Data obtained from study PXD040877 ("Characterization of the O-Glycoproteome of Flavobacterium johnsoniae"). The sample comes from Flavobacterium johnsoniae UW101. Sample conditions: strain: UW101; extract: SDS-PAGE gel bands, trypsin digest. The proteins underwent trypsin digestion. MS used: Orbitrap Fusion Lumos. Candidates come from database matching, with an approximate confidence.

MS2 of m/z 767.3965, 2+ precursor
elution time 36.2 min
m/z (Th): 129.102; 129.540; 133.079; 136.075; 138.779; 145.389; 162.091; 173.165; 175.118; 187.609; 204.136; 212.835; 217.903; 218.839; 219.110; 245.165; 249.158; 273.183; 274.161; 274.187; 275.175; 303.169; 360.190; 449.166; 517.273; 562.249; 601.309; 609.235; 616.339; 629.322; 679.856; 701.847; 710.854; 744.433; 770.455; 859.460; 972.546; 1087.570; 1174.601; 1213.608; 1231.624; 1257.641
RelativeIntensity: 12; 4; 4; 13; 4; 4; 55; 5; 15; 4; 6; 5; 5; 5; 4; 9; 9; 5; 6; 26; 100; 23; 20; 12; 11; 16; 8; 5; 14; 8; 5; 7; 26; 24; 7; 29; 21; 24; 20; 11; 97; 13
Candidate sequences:
* [Delta:H(2)C(2)]-IYGSDIDKVNEVR, probability 0.40
* another sequence or form, probability 0.60
Measured neutral mass: 1532.778 Da
Marked peaks: 136.075 is Imm-Y; 175.118 is y_1; 274.187 is y_2; 275.175 is a_2; 303.169 is b_2; 360.190 is b_3; 517.273 is y_4; 562.249 is b_5; 616.339 is y_5; 744.433 is y_6; 859.460 is y_7; 972.546 is y_8; 1087.570 is y_9; 1174.601 is y_10; 1213.608 is y_11-H2O; 1231.624 is y_11